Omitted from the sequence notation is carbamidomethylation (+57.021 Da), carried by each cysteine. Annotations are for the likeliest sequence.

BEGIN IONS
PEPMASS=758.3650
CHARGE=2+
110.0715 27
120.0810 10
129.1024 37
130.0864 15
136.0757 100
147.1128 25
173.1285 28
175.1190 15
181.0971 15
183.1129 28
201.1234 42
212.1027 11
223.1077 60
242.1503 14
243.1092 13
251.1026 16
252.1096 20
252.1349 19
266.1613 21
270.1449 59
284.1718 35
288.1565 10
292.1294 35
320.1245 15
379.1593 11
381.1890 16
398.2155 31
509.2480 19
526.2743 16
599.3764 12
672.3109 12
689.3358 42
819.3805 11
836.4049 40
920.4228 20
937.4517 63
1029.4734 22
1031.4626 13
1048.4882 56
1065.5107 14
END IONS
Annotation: 147.1128: y1 +K | 284.1718: y2 +H | 398.2155: y3 +N | 526.2743: y4 +Q | 689.3358: y5 +Y | 836.4049: y6 +F | 937.4517: y7 +T | 1065.5107: y8 +Q | 201.1234: b2 +LS | 288.1565: b3 +S | 129.1024: y1-H2O | 130.0864: y1-NH3 | 266.1613: y2-H2O | 381.1890: y3-NH3 | 509.2480: y4-NH3 | 672.3109: y5-NH3 | 819.3805: y6-NH3 | 920.4228: y7-NH3 | 1048.4882: y8-NH3 | 183.1129: b2-H2O | 270.1449: b3-H2O | 173.1285: a2 | 223.1077: internal SY-CO | 243.1092: internal QN | 251.1026: internal SY | 252.1096: internal NH | 292.1294: internal YQ | 379.1593: internal SYQ | 110.0715: immonium H | 120.0810: immonium F | 136.0757: immonium Y
Proposed sequence: LSSYQTFYQNHK 0.99
Molecular formula: C69H98N18O21; Calculated monoisotopic mass: 1514.7154 Da; Error: +0.0 ppm; Matched intensity: 87%; Bond coverage: 10 of 11; Protein: Eukaryotic translation initiation factor 3 subunit M (LOC118263919, A0A2H1VD71); Protein positions: 250-261; Species: Spodoptera frugiperda; Precursor neutral mass: 1514.715 Da

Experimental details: The study's record names Spodoptera frugiperda and Trichoplusia ni. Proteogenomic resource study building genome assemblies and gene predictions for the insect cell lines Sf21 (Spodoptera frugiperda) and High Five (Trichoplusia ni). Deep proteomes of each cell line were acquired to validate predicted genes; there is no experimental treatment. Experimental condition: strain: Sf21; material: cells; extract: tryptic peptides, high pH reversed-phase prefractionated; method: MaxQuant Andromeda peak list, HCD FTMS. The peptides come from proteins digested with trypsin. Charge deconvolution was applied to those fragments whose charge was readable.